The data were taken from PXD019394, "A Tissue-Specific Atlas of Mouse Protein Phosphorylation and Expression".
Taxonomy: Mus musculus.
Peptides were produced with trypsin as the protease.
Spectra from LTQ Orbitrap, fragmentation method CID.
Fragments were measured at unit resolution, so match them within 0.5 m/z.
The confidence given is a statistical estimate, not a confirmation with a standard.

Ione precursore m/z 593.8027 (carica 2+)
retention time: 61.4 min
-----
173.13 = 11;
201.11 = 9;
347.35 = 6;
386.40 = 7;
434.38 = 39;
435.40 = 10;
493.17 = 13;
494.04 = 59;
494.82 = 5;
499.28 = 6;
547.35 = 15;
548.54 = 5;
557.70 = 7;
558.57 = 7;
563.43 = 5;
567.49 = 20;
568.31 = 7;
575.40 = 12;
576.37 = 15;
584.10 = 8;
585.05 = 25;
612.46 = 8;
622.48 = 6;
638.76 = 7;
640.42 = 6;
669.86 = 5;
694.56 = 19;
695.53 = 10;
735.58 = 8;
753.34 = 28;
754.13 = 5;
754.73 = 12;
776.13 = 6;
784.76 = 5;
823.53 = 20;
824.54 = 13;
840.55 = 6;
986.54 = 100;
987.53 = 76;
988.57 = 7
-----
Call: SIYEFLSAEK
Confidence: 99%
PTMs: none
Chemical formula: C55H83N11O18
Calculated monoisotopic mass: 1185.5918 Da
Share of listed intensity explained: 77%
From protein: Sacsin (Sacs, Q9JLC8)
Position in protein: 3777-3786
Measured neutral mass: 1185.591 Da
Residues the ladder does not order: S1-I2, A8-K10
Labelled peaks:
y3	347.35
y4	434.38
y5	547.35
y6	694.56
y7	823.53
y8	986.54
y8++	494.04
b2	201.11
b4	493.17
b5	640.42
b6	753.34
b7	840.55
b5-H2O	622.48
b6-H2O	735.58
a2	173.13
a5	612.46
precursor-H2O++	585.05
y4 isotope	435.40
y5 isotope	548.54
y6 isotope	695.53
y7 isotope	824.54
y8 isotope	987.53